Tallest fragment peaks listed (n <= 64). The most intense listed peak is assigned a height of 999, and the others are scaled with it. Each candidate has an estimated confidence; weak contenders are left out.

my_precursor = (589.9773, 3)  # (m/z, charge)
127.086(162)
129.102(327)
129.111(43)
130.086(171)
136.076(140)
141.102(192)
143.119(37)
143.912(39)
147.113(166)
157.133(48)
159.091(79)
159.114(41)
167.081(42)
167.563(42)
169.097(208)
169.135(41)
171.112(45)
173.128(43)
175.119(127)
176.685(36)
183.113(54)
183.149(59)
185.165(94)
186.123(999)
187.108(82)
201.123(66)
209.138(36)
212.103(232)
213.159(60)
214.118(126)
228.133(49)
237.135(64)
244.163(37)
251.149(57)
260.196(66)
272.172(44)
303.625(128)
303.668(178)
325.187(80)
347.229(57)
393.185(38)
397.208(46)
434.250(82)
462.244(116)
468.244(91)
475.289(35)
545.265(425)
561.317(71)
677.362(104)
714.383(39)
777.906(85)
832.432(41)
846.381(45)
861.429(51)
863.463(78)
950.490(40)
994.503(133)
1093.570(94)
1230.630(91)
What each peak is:
186.123	a2
129.102	y1-H2O
303.668	y5++
130.086	y1-NH3
147.113	y1
994.503	y8
214.118	b2
462.244	internal PNLH
677.362	y6
1093.570	y9
1230.630	y10
777.906	y13++
325.187	internal PNL
863.463	y7
561.317	internal PNLHV
260.196	y2
347.229	y3
475.289	y4
Proposed peptide: NVPNLHVMK(+58.01)AMQSLK - 75%
Observed mass: 1766.910 Da

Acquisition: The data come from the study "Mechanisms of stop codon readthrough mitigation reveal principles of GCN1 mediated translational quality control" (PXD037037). Species listed for the study: Caenorhabditis elegans and Homo sapiens. Digestion of the proteins employed trypsin. The spectra come from Q Exactive HF, and fragmentation was by HCD.